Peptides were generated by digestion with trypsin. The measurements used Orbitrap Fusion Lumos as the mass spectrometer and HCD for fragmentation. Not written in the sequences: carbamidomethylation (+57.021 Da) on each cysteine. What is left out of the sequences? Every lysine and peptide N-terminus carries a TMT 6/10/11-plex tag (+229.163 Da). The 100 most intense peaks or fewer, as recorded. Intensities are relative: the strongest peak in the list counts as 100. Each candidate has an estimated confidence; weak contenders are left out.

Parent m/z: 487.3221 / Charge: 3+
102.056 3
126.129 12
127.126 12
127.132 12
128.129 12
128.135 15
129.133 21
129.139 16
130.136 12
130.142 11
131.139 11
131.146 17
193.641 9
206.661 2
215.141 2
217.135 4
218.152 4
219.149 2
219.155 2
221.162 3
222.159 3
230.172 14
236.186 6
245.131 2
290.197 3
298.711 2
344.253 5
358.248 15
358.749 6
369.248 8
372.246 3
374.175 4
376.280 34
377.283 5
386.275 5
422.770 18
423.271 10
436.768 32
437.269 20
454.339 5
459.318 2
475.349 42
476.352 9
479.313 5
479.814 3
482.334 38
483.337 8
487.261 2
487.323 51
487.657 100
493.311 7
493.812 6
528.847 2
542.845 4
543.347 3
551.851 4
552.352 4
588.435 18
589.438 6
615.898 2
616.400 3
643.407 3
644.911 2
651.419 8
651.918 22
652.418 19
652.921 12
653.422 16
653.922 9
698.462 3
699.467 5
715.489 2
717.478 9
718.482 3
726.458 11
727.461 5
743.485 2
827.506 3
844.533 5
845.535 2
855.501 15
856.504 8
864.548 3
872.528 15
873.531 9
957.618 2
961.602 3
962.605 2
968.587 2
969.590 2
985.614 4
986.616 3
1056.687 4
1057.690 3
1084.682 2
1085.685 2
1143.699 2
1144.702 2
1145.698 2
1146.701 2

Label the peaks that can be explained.
376.280: y1
475.349: y2
588.435: y3
717.478: y4
864.548: y5
961.602: y6
386.275: b1
193.641: b1 2+
298.711: b3 2+
743.485: b4
372.246: b4 2+
872.528: b5
436.768: b5 2+
985.614: b6
493.311: b6 2+
1084.682: b7
542.845: b7 2+
699.467: y4-H2O
528.847: y7-H2O 2+
482.334: b2-NH3
290.197: b3-NH3 2+
726.458: b4-NH3
855.501: b5-NH3
968.587: b6-NH3
715.489: a4
844.533: a5
957.618: a6
1056.687: a7
487.323: parent 3+
217.135: PF-CO internal
245.131: PF internal
374.175: PFE internal
487.261: LPFE internal
102.056: imm E
230.172: intact tag
126.129: tag reporter
127.126: tag reporter
127.132: tag reporter
128.129: tag reporter
128.135: tag reporter
129.133: tag reporter
129.139: tag reporter
130.136: tag reporter
130.142: tag reporter
131.139: tag reporter
131.146: tag reporter
377.283: y1 isotope
437.269: b5 2+ isotope
476.352: y2 isotope
483.337: b2-NH3 isotope
493.812: b6 2+ isotope
543.347: b7 2+ isotope
589.438: y3 isotope
718.482: y4 isotope
727.461: b4-NH3 isotope
845.535: a5 isotope
856.504: b5-NH3 isotope
873.531: b5 isotope
962.605: y6 isotope
969.590: b6-NH3 isotope
986.616: b6 isotope
1057.690: a7 isotope
1085.685: b7 isotope

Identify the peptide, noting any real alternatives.
* RLPFEIVK	near certain, 99%